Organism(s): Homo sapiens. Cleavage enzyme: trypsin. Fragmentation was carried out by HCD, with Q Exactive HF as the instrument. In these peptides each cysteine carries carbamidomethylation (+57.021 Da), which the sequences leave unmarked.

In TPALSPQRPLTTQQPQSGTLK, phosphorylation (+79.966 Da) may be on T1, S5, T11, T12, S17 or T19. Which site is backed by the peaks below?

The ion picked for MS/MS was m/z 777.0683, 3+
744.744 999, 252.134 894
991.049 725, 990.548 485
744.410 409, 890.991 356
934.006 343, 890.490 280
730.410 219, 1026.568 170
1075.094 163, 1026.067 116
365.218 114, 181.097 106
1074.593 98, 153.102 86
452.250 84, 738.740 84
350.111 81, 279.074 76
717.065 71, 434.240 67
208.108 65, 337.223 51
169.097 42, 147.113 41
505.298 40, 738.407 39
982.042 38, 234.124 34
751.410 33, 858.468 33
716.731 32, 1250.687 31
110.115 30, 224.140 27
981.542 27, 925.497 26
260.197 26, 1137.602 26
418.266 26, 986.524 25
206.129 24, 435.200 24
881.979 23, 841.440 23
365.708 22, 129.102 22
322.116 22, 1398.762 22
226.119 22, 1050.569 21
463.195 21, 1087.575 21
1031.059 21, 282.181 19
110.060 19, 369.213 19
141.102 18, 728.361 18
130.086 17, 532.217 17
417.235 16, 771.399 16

Assigned site T1: T[Phospho]PALSPQRPLTTQQPQSGTLK. Localization to T1 is in line with y17++ at 934.006, y18++ at 990.548 and y19++ at 1026.067; localization to S5 is not. Compatible with y16++ at 890.490, y17++ at 934.006 and y18++ at 990.548: T1. Not compatible: T11. Ion evidence (y16++ at 890.490, y17++ at 934.006 and y18++ at 990.548) fits T1, not T12.

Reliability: confident, 99%
Fragment matches: 147.113 (y1+) | 260.197 (y2+) | 418.266 (y4+) | 505.298 (y5+) | 730.410 (y7+) | 365.708 (y7++) | 858.468 (y8+) | 986.524 (y9+) | 1087.575 (y10+) | 1398.762 (y13+) | 890.490 (y16++) | 934.006 (y17++) | 990.548 (y18++) | 1026.067 (y19++) | 1074.593 (y20++) | 716.731 (y20+++) | 279.074 (b2+) | 350.111 (b3+) | 463.195 (b4+) | 129.102 (y1-H2O+) | 130.086 (y1-NH3+) | 841.440 (y8-NH3+) | 881.979 (y16-NH3++) | 925.497 (y17-NH3++) | 981.542 (y18-H2O++) | 982.042 (y18-NH3++) | 181.097 (b2-H3PO4+) | 252.134 (b3-H3PO4+) | 365.218 (b4-H3PO4+) | 452.250 (b5-H3PO4+) | 532.217 (b5-H2O+) | 417.235 (b8-H3PO4++) | 751.410 (b14-H3PO4++) | 322.116 (a3+) | 435.200 (a4+) | 744.410 (precursor-H3PO4+++) | 771.399 (precursor-NH3+++) | 141.102 (int(PA-CO)) | 169.097 (int(PA)) | 226.119 (int(PQ)) | 282.181 (int(PAL)) | 369.213 (int(PALS)) | 717.065 (y20+++ 13C) | 744.744 (precursor-H3PO4+++ 13C) | 890.991 (y16++ 13C) | 991.049 (y18++ 13C) | 1026.568 (y19++ 13C) | 1075.094 (y20++ 13C)